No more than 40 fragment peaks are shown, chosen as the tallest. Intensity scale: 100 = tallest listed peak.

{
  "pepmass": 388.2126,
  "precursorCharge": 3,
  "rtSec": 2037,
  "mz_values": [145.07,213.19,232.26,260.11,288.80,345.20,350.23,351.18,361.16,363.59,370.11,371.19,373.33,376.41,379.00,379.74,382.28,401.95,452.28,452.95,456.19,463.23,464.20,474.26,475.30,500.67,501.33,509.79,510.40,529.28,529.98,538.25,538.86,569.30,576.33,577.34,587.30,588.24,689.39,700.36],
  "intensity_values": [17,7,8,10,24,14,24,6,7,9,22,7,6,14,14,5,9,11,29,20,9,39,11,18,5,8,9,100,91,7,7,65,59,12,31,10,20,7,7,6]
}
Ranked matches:
- SGDTLLLLHHG	almost certain
Calculated monoisotopic mass: 1161.6142 Da
Error: +1.5 ppm
Bonds covered: 9 of 10
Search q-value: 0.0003
Measured neutral mass: 1161.616 Da
Termini: one end was not made by the enzyme
Order taken from the database: H10-G11
Matched peaks:
213.19 y2
350.23 y3
463.23 y4
232.26 y4^2
576.33 y5
288.80 y5^2
689.39 y6
345.20 y6^2
401.95 y7^2
452.28 y8^2
509.79 y9^2
538.25 y10^2
145.07 b2
260.11 b3
361.16 b4
474.26 b5
587.30 b6
700.36 b7
529.28 y10-H2O^2
456.19 b5-H2O
569.30 b6-H2O
382.28 precursor-H2O^3
351.18 y3 isotope
464.20 y4 isotope
475.30 b5 isotope
577.34 y5 isotope
588.24 b6 isotope

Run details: Conditions of this sample: run type: standard; material: synthetic tryptic peptide pool. The instrument was Orbitrap Fusion ETD, and the fragmentation method was CID. Expect fragment mass errors of up to 0.5 m/z. Source: synthetic peptides.